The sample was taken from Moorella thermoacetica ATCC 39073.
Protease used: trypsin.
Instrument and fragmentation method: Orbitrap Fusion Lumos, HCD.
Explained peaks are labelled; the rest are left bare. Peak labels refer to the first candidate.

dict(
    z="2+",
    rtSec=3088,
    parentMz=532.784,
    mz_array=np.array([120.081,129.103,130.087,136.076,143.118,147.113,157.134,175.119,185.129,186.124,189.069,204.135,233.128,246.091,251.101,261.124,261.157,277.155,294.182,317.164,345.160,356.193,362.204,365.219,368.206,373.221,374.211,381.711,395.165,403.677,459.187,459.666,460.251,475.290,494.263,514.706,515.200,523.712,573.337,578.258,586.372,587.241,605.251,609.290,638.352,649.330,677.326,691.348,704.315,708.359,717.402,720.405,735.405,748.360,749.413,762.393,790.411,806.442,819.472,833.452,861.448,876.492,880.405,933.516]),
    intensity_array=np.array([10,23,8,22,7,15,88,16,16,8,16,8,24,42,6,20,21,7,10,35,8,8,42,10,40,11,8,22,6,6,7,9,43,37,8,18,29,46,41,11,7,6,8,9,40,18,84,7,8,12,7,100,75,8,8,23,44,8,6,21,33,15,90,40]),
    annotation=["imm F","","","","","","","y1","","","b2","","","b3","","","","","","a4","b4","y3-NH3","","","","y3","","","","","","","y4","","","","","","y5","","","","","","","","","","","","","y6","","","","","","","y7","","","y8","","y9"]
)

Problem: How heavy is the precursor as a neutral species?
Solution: The neutral mass is 1063.553 Da, from (m/z − 1.00728) × 2.

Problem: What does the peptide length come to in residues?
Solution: Its length is 10 residues.

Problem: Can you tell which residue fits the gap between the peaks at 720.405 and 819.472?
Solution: They sit 99.067 apart, and that matches valine (V) (residue mass 99.068).

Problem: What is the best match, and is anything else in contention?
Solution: MGGVFLSPTR
Probability: 99%

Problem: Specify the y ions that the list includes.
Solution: y1, y3, y4, y5, y6, y7, y8 and y9.

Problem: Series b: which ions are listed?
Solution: b2, b3 and b4.

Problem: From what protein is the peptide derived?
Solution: Putative sulfite reductase-associated electron transfer protein DsrM (Moth_1602, Q2RI31), residues 276 to 285 (shared; other genes: 1).

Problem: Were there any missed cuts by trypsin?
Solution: It has none.